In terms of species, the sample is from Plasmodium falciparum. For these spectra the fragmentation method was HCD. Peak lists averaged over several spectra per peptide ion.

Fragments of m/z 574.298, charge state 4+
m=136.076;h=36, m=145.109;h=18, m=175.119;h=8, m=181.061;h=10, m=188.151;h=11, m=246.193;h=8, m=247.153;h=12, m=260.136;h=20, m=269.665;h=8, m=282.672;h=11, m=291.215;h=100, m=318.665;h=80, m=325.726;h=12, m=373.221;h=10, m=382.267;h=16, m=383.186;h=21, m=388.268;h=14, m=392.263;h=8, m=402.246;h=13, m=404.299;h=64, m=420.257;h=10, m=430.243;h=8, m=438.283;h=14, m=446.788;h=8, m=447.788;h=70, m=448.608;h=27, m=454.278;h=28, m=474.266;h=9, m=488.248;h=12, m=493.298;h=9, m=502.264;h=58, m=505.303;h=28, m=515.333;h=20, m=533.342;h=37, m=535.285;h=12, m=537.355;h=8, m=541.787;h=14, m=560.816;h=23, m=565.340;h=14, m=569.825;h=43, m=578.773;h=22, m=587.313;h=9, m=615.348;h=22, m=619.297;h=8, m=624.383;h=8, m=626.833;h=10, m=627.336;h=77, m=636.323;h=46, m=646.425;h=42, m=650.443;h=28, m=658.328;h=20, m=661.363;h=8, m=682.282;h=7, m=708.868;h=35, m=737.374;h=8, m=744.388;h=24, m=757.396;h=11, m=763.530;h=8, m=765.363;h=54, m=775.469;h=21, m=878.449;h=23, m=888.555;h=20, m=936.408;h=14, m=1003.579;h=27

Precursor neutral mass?
With 1.00728 as the proton mass, (m/z − 1.00728) × 4 = 2293.163 Da.

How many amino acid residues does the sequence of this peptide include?
15 residues long.

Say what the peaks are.
291.215 y1
318.665 b4^2
627.336 y8^2
447.788 y5^2
765.363 b5
636.323 b4
569.825 y7^2
136.076 Imm-Y
708.868 y9^2
505.303 y6^2
650.443 y3
560.816 y7-18^2
878.449 b6
578.773 b8^2
383.186 b5^2
145.109 cleaved tag
382.267 y4^2
325.726 y3^2
493.298 a3
763.530 y4
619.297 b4-17
737.374 a5

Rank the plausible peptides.
(itraq4)-RGYDEIYDEDMLSK(itraq4)K(itraq4)
Confidence: 0.99